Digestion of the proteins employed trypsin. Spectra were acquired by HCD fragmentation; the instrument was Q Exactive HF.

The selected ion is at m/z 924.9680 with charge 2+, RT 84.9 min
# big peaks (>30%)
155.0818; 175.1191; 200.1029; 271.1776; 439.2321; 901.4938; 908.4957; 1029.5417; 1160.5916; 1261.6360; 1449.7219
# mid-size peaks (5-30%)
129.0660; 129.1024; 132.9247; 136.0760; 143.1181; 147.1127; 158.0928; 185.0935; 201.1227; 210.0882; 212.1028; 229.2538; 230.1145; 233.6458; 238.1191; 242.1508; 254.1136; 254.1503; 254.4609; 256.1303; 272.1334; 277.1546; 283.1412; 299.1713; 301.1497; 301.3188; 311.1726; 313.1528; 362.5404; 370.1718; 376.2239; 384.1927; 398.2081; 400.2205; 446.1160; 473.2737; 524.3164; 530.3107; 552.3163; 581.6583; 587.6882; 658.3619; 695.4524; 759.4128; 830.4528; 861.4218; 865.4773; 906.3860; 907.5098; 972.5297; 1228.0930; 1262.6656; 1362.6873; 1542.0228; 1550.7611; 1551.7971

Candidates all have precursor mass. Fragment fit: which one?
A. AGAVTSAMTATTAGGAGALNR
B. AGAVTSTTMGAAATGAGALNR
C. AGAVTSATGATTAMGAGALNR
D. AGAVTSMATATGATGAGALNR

Answer: B, AGAVTSTTMGAAATGAGALNR.

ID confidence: 99%
Peaks accounted for:
mz,ion
129.07,b2
158.09,y1-NH3
175.12,y1
200.10,b3
201.12,int. VT
212.10,int. ATG-H2O
230.11,int. ATG
242.15,int. GAL
271.18,a4
272.13,y2-NH3
299.17,b4
301.15,int. AATG
400.22,b5
473.27,y4
530.31,y5
658.36,y7
759.41,y8
830.45,y9
901.49,y10
972.53,y11
1029.54,y12
1160.59,y13
1261.64,y14
1362.69,y15
1449.72,y16
1550.76,y17